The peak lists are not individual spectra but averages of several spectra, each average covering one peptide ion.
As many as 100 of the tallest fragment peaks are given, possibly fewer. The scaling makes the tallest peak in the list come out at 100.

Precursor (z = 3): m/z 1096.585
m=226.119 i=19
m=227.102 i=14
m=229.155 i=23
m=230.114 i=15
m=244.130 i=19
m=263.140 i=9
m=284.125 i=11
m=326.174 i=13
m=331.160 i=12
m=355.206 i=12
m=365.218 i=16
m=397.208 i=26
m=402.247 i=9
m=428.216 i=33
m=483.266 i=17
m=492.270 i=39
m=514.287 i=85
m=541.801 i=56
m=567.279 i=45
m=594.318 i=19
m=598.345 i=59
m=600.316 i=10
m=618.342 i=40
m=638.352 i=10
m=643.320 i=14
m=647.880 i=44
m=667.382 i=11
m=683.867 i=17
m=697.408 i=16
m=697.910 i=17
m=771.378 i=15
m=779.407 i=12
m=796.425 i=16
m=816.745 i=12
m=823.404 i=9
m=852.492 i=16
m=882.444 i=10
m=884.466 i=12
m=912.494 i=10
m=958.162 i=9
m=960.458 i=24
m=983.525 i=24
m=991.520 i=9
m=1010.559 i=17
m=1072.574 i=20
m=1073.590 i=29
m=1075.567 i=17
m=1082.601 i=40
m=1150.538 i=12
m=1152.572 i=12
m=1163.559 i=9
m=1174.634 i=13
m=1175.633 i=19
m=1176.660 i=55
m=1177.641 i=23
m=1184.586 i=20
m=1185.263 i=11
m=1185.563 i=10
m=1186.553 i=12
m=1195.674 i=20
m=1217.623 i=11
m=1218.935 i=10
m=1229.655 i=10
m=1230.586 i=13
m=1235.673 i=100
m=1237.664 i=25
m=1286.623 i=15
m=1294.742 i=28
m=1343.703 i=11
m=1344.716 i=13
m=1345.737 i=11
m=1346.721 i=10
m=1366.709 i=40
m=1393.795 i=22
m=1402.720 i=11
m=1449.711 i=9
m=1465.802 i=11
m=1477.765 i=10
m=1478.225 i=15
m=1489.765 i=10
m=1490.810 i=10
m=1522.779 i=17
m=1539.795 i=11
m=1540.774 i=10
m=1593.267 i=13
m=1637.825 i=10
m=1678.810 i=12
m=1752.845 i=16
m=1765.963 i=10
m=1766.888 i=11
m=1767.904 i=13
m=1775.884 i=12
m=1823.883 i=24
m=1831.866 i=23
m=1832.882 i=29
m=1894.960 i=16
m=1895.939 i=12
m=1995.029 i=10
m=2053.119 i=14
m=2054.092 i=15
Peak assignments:
1235.67 → y11
598.35 → b12(2+)
541.80 → b11(2+)
647.88 → b13(2+)
1366.71 → y12
1082.60 → b11
618.34 → y11(2+)
492.27 → b10(2+)
1294.74 → b13
1237.66 → b25-H2O(2+)
983.53 → b10
1823.88 → y17
1177.64 → b12-H2O
1393.80 → b14
1195.67 → b12
226.12 → PQ internal
483.27 → y4
683.87 → y12(2+)
1075.57 → b22(2+)
697.91 → b14(2+)+i
1010.56 → y9
1522.78 → y14
1894.96 → y18
1752.85 → y16
796.43 → y7
697.41 → b14(2+)
230.11 → QT internal
771.38 → b8
2054.09 → b21+i
2053.12 → b21
355.21 → y3
1895.94 → y18+i
884.47 → b9
779.41 → y7-NH3
1217.62 → y11-H2O
1465.80 → y13
1402.72 → y27(2+)
667.38 → y6
1765.96 → b18
638.35 → b7-H2O
1346.72 → b27(2+)
1637.83 → y15
Proposed peptide: ARGAQATDIVVLVVAADDGVMPQTIEAIQHAK
How sure: very high
Modified residues: none; Chemical formula: C142H239N41O46S; Explained intensity: 50%; Source protein: Translation initiation factor IF-2 (infB, P0A705); Position in protein: 456-487; Organism: Escherichia coli; Residues the ladder does not order: A1-Q5, A6-D8, T24-I25, H30-K32

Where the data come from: The sample derives from Escherichia coli. The method of fragmentation was HCD.